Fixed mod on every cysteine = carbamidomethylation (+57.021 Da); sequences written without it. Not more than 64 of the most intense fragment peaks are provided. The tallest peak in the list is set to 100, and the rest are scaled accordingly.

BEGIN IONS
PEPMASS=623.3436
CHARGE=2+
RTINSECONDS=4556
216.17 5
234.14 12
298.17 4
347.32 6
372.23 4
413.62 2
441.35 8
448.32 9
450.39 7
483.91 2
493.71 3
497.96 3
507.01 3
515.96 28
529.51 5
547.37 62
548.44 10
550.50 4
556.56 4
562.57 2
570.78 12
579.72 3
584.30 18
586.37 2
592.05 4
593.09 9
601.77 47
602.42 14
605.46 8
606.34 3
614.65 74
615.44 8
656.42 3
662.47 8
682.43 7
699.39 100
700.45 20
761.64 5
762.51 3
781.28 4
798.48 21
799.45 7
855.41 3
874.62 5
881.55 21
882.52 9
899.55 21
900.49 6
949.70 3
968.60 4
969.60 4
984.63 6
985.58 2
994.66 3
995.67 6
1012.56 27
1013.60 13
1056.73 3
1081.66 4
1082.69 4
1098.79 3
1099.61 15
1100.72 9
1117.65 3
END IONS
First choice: [Carbamyl]-GDRIVDVTLSK (very likely)
Modifications: carbamylation on the N-terminus | Elemental formula: C52H92N16O19 | Calculated monoisotopic mass: 1244.6725 Da | Intensity explained: 69% | Backbone bonds with an ion: 8 of 10 | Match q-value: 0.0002 | From protein: Porphobilinogen deaminase (hemC, P16616) | Species: Bacillus subtilis
Annotation: b6 (699.39), prec-H2O²⁺ (614.65), y5 (547.37), y9²⁺ (515.96), b9 (1012.56), b8 (899.55), b7 (798.48), b8-H2O (881.55), b6 13C (700.45), b5 (584.30), b10 (1099.61), y2 (234.14), y5 13C (548.44), y4 (448.32), b10 13C (1100.72), b8-H2O 13C (882.52), y6 (662.47), b6-NH3 (682.43), b7 13C (799.45), y3 (347.32), b8 13C (900.49), y8 (874.62), b3 (372.23), b10-H2O (1081.66), b9-H2O (994.66)

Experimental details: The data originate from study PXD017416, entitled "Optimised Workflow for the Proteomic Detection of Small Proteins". organism=Bacillus subtilis subsp. subtilis str. 168. Recorded for this sample: strain: 168 trp+; material: cells; extract: Lys-C digest; method: LTQ Orbitrap Elite, CID. Spectra were acquired by CID fragmentation. Fragments were measured at unit resolution, so match them within 0.5 m/z.